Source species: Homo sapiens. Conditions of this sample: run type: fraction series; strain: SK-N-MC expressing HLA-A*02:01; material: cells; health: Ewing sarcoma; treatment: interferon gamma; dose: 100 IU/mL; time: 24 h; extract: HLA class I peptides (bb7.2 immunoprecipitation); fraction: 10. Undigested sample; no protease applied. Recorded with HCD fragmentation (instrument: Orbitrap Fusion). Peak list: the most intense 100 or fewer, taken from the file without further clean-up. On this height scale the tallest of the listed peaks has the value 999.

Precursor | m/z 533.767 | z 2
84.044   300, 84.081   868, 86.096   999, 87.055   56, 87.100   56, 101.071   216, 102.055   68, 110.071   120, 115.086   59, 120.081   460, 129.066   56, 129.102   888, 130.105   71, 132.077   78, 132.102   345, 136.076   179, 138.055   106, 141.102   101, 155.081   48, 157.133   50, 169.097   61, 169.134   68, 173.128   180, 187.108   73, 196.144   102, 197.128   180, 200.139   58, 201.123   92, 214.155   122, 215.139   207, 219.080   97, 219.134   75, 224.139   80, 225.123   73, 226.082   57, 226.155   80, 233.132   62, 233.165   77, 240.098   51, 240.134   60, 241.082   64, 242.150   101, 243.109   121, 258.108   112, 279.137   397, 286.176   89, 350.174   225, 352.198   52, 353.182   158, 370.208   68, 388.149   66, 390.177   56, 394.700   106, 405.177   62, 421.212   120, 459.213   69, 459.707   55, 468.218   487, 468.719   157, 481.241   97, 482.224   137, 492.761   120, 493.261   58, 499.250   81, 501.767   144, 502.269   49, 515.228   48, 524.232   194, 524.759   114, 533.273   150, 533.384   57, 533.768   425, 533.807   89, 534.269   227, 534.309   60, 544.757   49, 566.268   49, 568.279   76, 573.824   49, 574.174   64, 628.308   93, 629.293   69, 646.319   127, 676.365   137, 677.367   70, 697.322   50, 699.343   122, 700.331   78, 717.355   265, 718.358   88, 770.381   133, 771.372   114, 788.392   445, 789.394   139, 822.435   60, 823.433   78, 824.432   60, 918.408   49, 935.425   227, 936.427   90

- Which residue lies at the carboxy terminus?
  Leucine or isoleucine (L/I).

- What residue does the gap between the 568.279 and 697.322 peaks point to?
  The observed gap, 129.043, agrees with the residue mass of glutamate (E), 129.043.

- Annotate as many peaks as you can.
  132.102 [y1 +L]; 279.137 [y2 +M(+15.99)]; 350.174 [y3 +A]; 421.212 [y4 +A]; 568.279 [y5 +F]; 697.322 [y6 +E]; 242.150 [b2 +QL]; 370.208 [b3 +Q]; 499.250 [b4 +E]; 646.319 [b5 +F]; 717.355 [b6 +A]; 788.392 [b7 +A]; 935.425 [b8 +M(+15.99)]; 215.139 [y2-CH4SO]; 286.176 [y3-CH4SO]; 224.139 [b2-H2O]; 225.123 [b2-NH3]; 352.198 [b3-H2O]; 353.182 [b3-NH3]; 481.241 [b4-H2O]; 482.224 [b4-NH3]; 628.308 [b5-H2O]; 629.293 [b5-NH3]; 699.343 [b6-H2O]; 700.331 [b6-NH3]; 770.381 [b7-H2O]; 771.372 [b7-NH3]; 918.408 [b8-NH3]; 101.071 [a1]; 214.155 [a2]; 501.767 [precursor-CH4SO^2]; 524.759 [precursor-H2O^2]; 533.768 [precursor^2]; 219.080 [internal-AM(+15.99)]; 240.098 [internal-QE-H2O]; 258.108 [internal-QE]; 405.177 [internal-QEF]; 84.044 [Imm-E-H2O]; 86.096 [Imm-L/I]; 102.055 [Imm-E]; 120.081 [Imm-F]; 87.100 [Imm-L/I M+1]; 502.269 [precursor-CH4SO^2 M+1]; 534.269 [precursor^2 M+1]; 718.358 [b6 M+1]; 789.394 [b7 M+1]; 936.427 [b8 M+1]

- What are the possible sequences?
  QLQEFAAM(+15.99)L
Confidence: firm

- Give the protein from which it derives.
  COP9 signalosome complex subunit 4 (COPS4, Q9BT78), residues 277 to 285.

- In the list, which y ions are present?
  y1, y2, y3, y4, y5 and y6.

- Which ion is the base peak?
  Peak at m/z 86.096, assigned Imm-L/I: the immonium ion of leucine or isoleucine.